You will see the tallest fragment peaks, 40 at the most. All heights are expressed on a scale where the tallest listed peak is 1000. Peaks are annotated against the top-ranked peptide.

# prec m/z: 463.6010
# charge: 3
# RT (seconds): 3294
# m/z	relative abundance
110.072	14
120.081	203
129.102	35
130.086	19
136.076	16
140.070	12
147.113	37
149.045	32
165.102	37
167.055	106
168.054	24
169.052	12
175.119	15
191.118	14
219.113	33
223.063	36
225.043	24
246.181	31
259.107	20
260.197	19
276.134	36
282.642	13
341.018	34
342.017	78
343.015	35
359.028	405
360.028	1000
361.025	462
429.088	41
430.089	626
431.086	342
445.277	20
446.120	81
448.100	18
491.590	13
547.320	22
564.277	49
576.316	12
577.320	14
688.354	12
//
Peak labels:
175.119  y1 +R
564.277  y4 +PYE
282.642  y4^2
136.076  Imm-Y
Suggested sequence: AAK[GG]IILTPYER
Certainty: 60%
Other contenders: other, 40%
Neutral mass: 1387.781 Da

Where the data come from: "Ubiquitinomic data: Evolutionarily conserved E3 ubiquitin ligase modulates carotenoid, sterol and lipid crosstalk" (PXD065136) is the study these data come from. Origin (species): Phaffia rhodozyma. Conditions of this sample: strain: CBS 6938; genotype: wild type; material: cells; time: 12 h culture; extract: K-ε-GG ubiquitin remnant peptide enrichment. Protease for the digest: trypsin. Note that the data were acquired on Q Exactive HF-X with HCD fragmentation.